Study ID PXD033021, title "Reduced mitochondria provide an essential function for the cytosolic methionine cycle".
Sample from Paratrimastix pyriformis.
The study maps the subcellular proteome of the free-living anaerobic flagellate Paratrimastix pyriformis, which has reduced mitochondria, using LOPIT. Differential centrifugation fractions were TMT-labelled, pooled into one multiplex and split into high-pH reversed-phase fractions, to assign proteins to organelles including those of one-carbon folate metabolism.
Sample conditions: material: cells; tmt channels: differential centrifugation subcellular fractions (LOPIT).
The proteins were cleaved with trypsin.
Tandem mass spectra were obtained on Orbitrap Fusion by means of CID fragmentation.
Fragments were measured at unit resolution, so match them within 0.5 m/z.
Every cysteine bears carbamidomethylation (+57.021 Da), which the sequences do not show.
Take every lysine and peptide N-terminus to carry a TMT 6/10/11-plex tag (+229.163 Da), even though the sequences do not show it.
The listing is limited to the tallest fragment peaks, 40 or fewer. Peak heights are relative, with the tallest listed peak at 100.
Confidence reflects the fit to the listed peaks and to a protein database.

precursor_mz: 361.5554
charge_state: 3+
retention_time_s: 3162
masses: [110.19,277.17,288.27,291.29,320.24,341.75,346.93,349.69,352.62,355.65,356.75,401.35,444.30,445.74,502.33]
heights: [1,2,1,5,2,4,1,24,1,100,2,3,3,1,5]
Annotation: 401.35 [y3 +LIR], 502.33 [y4 +T], 444.30 [b2 +VD], 291.29 [b3^2 +H], 341.75 [b4^2 +T], 355.65 [prec-H2O^3]
Ranking:
* VDHTLIR (highly likely, 95%)
Modified residues: only the fixed ones | Molecular formula: C45[13C]4H84N13[15N]O13 | Calculated monoisotopic mass: 1081.6447 Da | Precursor error: -0.3 ppm | Matched intensity: 77% | Neutral mass: 1081.644 Da | Order not shown by the fragments: V1-D2, L5-R7